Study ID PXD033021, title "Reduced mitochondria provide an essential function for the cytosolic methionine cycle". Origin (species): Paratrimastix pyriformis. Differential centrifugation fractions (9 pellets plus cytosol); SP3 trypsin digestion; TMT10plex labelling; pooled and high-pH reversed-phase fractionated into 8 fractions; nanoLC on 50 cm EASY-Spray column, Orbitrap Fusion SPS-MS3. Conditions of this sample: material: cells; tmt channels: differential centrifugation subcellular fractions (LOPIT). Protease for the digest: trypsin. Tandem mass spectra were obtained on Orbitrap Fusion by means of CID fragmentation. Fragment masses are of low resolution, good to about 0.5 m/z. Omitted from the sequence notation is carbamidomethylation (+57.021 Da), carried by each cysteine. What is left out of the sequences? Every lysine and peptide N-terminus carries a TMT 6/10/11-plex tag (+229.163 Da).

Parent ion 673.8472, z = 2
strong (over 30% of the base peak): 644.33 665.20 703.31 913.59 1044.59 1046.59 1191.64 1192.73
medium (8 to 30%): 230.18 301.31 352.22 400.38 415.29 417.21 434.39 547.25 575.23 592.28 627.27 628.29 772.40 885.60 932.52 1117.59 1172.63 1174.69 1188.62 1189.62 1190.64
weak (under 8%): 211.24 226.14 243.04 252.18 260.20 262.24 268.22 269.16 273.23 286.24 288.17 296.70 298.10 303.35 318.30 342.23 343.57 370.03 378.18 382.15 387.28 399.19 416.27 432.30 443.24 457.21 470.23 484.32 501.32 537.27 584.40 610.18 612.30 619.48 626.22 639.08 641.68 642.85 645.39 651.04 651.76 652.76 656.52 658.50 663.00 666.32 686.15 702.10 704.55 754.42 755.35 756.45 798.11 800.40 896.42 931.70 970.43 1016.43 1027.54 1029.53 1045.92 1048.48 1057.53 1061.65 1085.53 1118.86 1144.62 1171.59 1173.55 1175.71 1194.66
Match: ANCQPIMQR
Match confidence: almost certain, 99%
PTMs: only the fixed ones
Calculated monoisotopic mass: 1345.6798 Da
Share of listed intensity explained: 58%
From protein: Pre-mRNA-splicing factor cef-1 (PAPYR_7033, A0ABQ8UDV5)
Organism: Paratrimastix pyriformis
Precursor neutral mass: 1345.680 Da
Order not fixed by the main ion series: none
Annotated peaks:
y2 303.35
y3 434.39
y5 644.33
y6 772.40
y7 932.52
y8 1046.59
b1 301.31
b2 415.29
b3 575.23
b4 703.31
b5 800.40
b6 913.59
b7 1044.59
b8 1172.63
y2-NH3 286.24
y3-NH3 417.21
y5-NH3 627.27
y6-NH3 755.35
y8-NH3 1029.53
b6-NH3 896.42
b7-NH3 1027.54
a1 273.23
a2 387.28
a6 885.60
y4 or a3 547.25
precursor-H2O++ 665.20
y5 iso1 645.39
y6-NH3 iso1 756.45
b8 iso1 1173.55